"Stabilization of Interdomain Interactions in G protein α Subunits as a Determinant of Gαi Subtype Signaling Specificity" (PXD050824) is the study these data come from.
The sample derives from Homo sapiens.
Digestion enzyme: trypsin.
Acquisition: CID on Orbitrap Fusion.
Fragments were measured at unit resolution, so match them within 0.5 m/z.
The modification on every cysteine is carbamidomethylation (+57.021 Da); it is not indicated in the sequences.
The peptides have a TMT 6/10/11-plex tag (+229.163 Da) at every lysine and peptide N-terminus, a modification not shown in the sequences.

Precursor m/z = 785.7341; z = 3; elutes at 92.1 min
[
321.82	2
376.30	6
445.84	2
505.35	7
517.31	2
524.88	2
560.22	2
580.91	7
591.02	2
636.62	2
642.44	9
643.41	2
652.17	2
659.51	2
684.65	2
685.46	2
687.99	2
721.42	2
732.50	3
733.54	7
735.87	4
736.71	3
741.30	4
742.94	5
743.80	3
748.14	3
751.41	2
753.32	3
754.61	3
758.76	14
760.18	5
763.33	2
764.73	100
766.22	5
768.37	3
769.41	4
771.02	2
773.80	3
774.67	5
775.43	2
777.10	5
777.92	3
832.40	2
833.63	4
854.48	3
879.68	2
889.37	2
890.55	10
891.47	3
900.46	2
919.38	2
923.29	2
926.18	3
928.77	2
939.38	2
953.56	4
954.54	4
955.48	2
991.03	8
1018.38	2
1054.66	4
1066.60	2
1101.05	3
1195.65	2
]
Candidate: VSM[Oxidation]SSSEIEGNVTFHEK [fairly high, 90%]
Mods: oxidation on M3 | Molecular formula: C95[13C]8H165N23[15N]2O35S | Monoisotopic mass: 2354.1830 Da | Matched intensity: 16% | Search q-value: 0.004 | From protein: Protein AHNAK2 (AHNAK2, Q8IVF2) | Protein positions: 4645-4661 | Observed mass: 2354.180 Da
Peak labels: 376.30 is y1 | 505.35 is y2 | 642.44 is y3 | 890.55 is y5 | 580.91 is y8++ | 953.56 is b7 | 1066.60 is b8 | 1195.65 is b9 | 643.41 is y3 iso1 | 891.47 is y5 iso1